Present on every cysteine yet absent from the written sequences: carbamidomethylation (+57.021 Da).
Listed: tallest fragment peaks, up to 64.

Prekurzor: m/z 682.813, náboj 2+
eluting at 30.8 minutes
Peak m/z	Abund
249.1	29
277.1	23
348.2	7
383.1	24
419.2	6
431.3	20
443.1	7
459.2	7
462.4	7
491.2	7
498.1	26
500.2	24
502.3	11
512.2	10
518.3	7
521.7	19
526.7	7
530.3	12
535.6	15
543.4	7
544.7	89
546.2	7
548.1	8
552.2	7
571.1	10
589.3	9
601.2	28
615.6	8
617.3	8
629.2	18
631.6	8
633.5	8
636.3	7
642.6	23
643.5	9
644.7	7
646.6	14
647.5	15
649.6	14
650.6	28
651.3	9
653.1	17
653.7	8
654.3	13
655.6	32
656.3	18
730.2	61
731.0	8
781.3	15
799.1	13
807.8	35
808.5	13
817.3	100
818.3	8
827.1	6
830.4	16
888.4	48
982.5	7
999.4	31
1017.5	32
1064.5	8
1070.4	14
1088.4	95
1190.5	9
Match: YLAT[Formyl]ASTMDHAR
Confidence in the match: good, 90%
Formula: C57H89N17O20S | Matched intensity: 56% | Precursor neutral mass: 1363.611 Da | Residues the ladder does not order: H10-A11
Interpreted peaks:
* 249.1 = a2
* 277.1 = b2
* 348.2 = b3
* 383.1 = y3
* 459.2 = b4-H2O
* 498.1 = y4
* 500.2 = y9-H2O++
* 530.3 = b5-H2O
* 544.7 = y10++
* 548.1 = b5
* 601.2 = y11++
* 617.3 = b6-H2O
* 629.2 = y5
* 730.2 = y6
* 817.3 = y7
* 818.3 = y7 isotope
* 888.4 = y8
* 982.5 = b9
* 1017.5 = y9
* 1070.4 = y10-H2O
* 1088.4 = y10
* 1190.5 = b11

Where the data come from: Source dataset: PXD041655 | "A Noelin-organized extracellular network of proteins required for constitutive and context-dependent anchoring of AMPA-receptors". The study covers Mus musculus and Rattus norvegicus. Protease for the digest: trypsin. Fragmentation method: CID. The fragment scans are low resolution (about ±0.5 m/z).